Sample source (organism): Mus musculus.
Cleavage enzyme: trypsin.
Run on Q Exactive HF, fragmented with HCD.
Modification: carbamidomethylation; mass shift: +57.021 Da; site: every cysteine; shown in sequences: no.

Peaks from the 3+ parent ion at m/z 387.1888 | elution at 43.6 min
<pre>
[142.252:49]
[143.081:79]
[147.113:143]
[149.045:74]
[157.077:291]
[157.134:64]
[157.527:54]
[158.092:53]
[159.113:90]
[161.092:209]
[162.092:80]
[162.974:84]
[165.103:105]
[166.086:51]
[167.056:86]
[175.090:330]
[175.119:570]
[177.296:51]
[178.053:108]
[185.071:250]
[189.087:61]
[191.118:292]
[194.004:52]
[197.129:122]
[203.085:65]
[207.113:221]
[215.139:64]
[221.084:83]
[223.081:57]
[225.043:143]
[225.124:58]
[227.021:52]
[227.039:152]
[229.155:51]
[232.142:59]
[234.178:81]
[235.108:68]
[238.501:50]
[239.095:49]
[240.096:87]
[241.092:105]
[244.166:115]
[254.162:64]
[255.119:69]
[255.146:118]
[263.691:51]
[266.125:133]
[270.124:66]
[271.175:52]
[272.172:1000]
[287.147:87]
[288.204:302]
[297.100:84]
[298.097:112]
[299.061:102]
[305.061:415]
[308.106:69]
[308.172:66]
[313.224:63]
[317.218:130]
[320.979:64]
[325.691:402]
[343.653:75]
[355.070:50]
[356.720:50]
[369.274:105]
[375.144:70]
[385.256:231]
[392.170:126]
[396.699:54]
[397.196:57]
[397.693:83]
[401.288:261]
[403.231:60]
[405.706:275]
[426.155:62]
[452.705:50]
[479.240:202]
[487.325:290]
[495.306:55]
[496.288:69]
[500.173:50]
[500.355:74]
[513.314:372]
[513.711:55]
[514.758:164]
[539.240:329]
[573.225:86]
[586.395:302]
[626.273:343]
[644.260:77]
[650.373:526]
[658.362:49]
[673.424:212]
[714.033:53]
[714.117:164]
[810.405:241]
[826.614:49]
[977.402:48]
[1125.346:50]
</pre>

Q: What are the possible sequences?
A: MAFCHQIPR (prob. 0.99)

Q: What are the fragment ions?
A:
272.17 y2
175.12 y1
650.37 y5
325.69 y5(2+)
513.31 y4
175.09 a2
539.24 CHQI internal
405.71 y6(2+)
810.41 y6
385.26 y3
479.24 y7(2+)
514.76 y8(2+)
255.15 y2-NH3
573.23 FCHQ internal
496.29 y4-NH3
203.09 b2
254.16 y2-H2O
426.16 CHQ internal
397.20 y6-NH3(2+)
495.31 y4-H2O
158.09 y1-NH3

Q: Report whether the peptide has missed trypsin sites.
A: No missed cleavages.